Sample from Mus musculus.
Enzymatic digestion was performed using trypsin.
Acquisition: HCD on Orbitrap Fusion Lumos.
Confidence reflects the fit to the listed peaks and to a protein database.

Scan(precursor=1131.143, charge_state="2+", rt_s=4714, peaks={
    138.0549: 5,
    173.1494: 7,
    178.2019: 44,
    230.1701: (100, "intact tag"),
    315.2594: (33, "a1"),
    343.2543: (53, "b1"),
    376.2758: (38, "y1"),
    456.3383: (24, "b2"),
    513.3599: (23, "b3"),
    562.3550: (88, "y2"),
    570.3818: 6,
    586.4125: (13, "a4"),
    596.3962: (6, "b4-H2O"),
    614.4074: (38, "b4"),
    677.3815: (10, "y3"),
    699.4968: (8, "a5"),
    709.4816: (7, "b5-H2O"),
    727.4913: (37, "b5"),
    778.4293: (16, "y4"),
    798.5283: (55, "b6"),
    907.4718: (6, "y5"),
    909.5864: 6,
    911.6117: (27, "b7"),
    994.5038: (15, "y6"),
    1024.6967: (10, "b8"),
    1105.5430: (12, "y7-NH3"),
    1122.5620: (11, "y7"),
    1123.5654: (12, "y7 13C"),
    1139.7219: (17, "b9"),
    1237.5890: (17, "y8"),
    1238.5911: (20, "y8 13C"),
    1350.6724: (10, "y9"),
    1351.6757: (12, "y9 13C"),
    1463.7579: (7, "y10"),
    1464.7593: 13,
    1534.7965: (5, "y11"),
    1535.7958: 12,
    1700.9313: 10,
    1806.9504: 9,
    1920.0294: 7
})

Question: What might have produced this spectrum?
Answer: (tmt)-ILGTLALIDQSETDWK(tmt) (prob. 99%)

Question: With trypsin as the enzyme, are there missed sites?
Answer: It has none.

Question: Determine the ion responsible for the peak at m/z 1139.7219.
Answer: m/z 1139.7219, ion b9, the first 9 residues (ILGTLALID), charge 1+.

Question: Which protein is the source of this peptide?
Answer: Inorganic pyrophosphatase 2, mitochondrial (Ppa2, Q91VM9), residues 183 to 198.

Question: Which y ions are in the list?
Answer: y1, y2, y3, y4, y5, y6, y7, y8, y9, y10 and y11.